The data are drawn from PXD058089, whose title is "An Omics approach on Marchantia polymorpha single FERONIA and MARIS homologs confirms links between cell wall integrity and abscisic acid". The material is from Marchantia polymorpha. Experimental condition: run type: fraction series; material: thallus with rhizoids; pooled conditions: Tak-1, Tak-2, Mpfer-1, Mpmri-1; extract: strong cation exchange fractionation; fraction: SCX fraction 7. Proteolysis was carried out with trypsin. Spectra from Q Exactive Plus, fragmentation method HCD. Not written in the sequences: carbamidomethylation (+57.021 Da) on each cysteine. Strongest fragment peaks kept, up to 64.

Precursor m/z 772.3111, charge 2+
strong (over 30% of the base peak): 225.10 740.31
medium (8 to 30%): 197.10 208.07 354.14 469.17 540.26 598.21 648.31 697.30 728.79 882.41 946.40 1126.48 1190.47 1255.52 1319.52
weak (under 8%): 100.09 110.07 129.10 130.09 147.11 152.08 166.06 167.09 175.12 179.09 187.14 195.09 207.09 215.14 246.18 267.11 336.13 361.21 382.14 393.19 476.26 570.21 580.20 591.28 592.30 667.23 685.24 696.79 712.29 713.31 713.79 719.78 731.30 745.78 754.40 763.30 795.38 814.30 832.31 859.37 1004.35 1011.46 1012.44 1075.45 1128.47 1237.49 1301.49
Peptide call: SHEDESFGDFAM[Oxidation]R
Assignment confidence: firm
Could also be: none close
PTMs: oxidation on M12
Elemental formula: C64H90N18O25S
Error: +2.0 ppm
Cleavages seen: 10 of 12
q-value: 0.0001
Observed mass: 1542.608 Da
Stretches of unproven order: G8-D9, A11-M12
Marked peaks:
y1	175.12
y3	393.19
y4	540.26
y6	712.29
y7	859.37
y8	946.40
y9	1075.45
y10	1190.47
y11	1319.52
y12^2+	728.79
b2	225.10
b3	354.14
b4	469.17
b5	598.21
b6	685.24
b7	832.31
b9	1004.35
y4-64	476.26
y6-64	648.31
y7-64	795.38
y8-64	882.41
y10-64	1126.48
y11-64	1255.52
y11-18	1301.49
y12-64^2+	696.79
y12-18^2+	719.78
b2-18	207.09
b3-18	336.13
b5-18	580.20
b6-18	667.23
b7-18	814.30
a2	197.10
a5	570.21
prec-64^2+	740.31
prec-18^2+	763.30
int HE	267.11
int HED	382.14
immonium H	110.07
y12-64^2+ isotope	697.30